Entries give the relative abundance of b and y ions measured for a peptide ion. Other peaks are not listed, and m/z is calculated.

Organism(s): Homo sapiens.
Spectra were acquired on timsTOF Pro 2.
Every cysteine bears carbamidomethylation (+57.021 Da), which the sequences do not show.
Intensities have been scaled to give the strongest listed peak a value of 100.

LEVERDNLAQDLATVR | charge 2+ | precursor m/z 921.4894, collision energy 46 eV
559.356 100 y5
627.346 26 b5
674.383 27 y6
742.373 25 b6
802.442 13 y7
856.416 13 b7
873.479 26 y8
969.500 39 b8
986.563 25 y9
1040.537 21 b9
1100.606 25 y10
1168.596 21 b10
1215.633 16 y11
1283.623 52 b11
1396.707 33 b12
1467.744 25 b13
1568.792 6 b14
1667.860 14 b15

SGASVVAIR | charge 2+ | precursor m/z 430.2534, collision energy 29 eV
288.203 50 y2
359.240 29 y3
402.198 10 b5
458.309 62 y4
501.267 25 b6
557.377 72 y5
644.409 100 y6
715.446 28 y7
772.468 37 y8

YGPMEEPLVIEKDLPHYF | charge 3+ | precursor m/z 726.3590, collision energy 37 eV
221.092 66 b2
318.145 64 b3
329.150 62 y2
449.185 42 b4
466.208 80 y3
563.261 68 y4
581.301 76 y9++
707.271 67 b6
735.903 74 y12++
791.372 30 y6
800.424 100 y13++
864.946 75 y14++
917.407 36 b8
919.467 53 y7
930.466 43 y15++
978.992 41 y16++
1007.503 52 y17++
1016.476 16 b9
1048.510 45 y8
1161.594 37 y9
1258.602 41 b11
1260.662 59 y10
1470.799 63 y12
1599.842 45 y13

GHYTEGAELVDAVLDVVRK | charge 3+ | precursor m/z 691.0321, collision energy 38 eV
195.088 6 b2
251.179 7 y4++
303.214 12 y2
308.692 8 y5++
323.135 3 b6++
358.151 13 b3
358.654 9 b7++
365.235 7 y6++
402.282 6 y3
414.769 15 y7++
423.175 5 b8++
450.287 7 y8++
459.199 18 b4
479.717 24 b9++
501.351 19 y4
507.801 12 y9++
529.251 13 b10++
557.335 10 y10++
586.765 13 b11++
588.241 10 b5
613.877 8 y11++
616.378 55 y5
622.283 5 b12++
645.263 17 b6
671.817 5 b13++
678.398 5 y12++
713.917 4 y13++
716.300 25 b7
729.462 78 y6
742.428 7 y14++
806.949 7 y15++
828.530 36 y7
835.407 2 b16++
845.342 100 b8
857.473 11 y16++
899.567 23 y8
939.004 11 y17++
958.427 60 b9
962.992 5 b18++
1014.594 77 y9
1057.495 13 b10
1113.663 19 y10
1172.522 10 b11
1226.747 7 y11
1243.559 19 b12
1342.627 7 b13
1355.789 3 y12
1426.826 4 y13
1483.848 5 y14
1570.738 2 b15
1612.891 3 y15

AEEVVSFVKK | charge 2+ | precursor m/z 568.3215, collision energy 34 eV
201.087 71 b2
275.208 26 y2
330.130 71 b3
374.276 26 y3
429.198 51 b4
521.345 28 y4
528.266 36 b5
608.377 43 y5
615.298 18 b6
707.445 100 y6
806.513 56 y7
861.435 29 b8
935.556 76 y8
989.530 23 b9
1064.599 27 y9

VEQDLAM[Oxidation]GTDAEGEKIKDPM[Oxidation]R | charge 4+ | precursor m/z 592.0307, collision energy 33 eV
229.118 32 b2
331.668 100 y5++
357.177 93 b3
419.207 75 y3
472.204 45 b4
534.234 72 y4
545.290 47 y9++
585.288 78 b5
609.811 48 y10++
645.330 65 y11++
656.325 35 b6
662.329 41 y5
702.843 41 y12++
753.367 41 y13++
775.413 24 y6
781.878 65 y14++
855.395 55 y15++
890.914 61 y16++
903.508 33 y7
1089.572 6 y9
1218.615 25 y10

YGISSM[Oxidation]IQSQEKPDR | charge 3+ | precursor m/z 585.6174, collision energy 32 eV
334.176 13 b3
387.199 28 y3
421.208 78 b4
430.217 64 y7++
494.246 42 y8++
515.294 42 y4
550.788 51 y9++
624.306 38 y10++
644.336 41 y5
655.276 34 b6
667.822 36 y11++
711.338 100 y12++
767.880 58 y13++
772.395 33 y6
796.391 63 y14++
859.427 27 y7
896.418 13 b8
987.485 34 y8
1100.569 35 y9
1247.605 34 y10
1334.637 11 y11

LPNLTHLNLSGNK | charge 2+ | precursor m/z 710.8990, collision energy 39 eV
261.156 74 y2
676.378 98 b6
745.420 29 y7
789.462 50 b7
882.479 100 y8
903.505 73 b8
983.527 100 y9
1210.654 98 y11

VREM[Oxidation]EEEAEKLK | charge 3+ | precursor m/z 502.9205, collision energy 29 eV
256.177 37 b2
359.211 100 y6++
385.219 57 b3
388.292 43 y3
395.674 47 b6++
517.334 39 y4
532.255 64 b4
588.372 55 y5
661.297 58 b5
717.414 54 y6
790.340 38 b6
846.457 40 y7
919.383 29 b7
975.499 36 y8
990.420 37 b8
1119.462 23 b9

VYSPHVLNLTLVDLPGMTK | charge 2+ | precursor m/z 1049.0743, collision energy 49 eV
533.275 51 y5
584.283 84 b5
646.359 100 y6
683.351 18 b6
761.386 19 y7
796.435 81 b7
860.455 43 y8
1023.562 8 b9
1074.586 9 y10
1124.610 36 b10
1301.713 36 y12
1336.762 25 b12
1451.789 24 b13

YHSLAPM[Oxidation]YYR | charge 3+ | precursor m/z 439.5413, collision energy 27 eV
301.130 82 b2
338.182 36 y2
373.171 84 y5++
388.162 100 b3
408.689 61 y6++
501.246 76 y3
572.283 47 b5
648.281 51 y4
745.334 43 y5
816.371 6 y6

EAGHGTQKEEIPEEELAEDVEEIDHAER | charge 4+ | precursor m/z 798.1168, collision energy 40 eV
304.162 42 y2
375.199 29 y3
395.167 30 b4
435.209 42 y7++
452.189 29 b5
469.720 21 b9++
499.731 35 y8++
512.258 43 y4
534.241 100 b10++
549.265 29 y9++
553.237 39 b6
590.783 75 b11++
606.778 36 y10++
627.284 39 y5
639.310 30 b12++
671.299 42 y11++
681.295 43 b7
703.831 46 b13++
706.818 24 y12++
740.369 30 y6
763.360 45 y13++
809.390 20 b8
827.881 54 y14++
832.874 50 b15++
869.411 33 y7
889.416 15 b16++
892.403 45 y15++
924.934 46 b17++
956.924 24 y16++
989.455 32 b18++
998.454 48 y8
1005.450 71 y17++
1046.969 29 b19++
1061.992 32 y18++
1067.475 16 b10
1096.503 36 b20++
1097.522 11 y9
1126.514 12 y19++
1161.024 56 b21++
1180.559 18 b11
1191.035 39 y20++
1212.549 22 y10
1341.592 18 y11
1406.655 4 b13
1412.629 17 y12
1525.713 12 y13

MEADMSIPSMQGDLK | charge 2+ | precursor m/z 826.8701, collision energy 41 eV
261.090 60 b2
332.127 78 b3
447.154 76 b4
560.304 8 y5
578.195 23 b5
665.227 71 b6
691.344 38 y6
778.311 46 b7
778.376 47 y7
875.429 100 y8
962.396 8 b9
988.513 69 y9
1075.545 57 y10
1093.436 38 b10
1206.586 19 y11
1278.516 29 b12
1393.543 33 b13

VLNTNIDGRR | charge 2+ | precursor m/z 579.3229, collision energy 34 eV
327.203 100 b3
388.242 98 y3
428.250 78 b4
503.268 51 y4
542.293 48 b5
616.353 40 y5
730.395 26 y6
770.404 36 b7
831.443 100 y7
945.486 27 y8
983.527 83 b9
1058.570 70 y9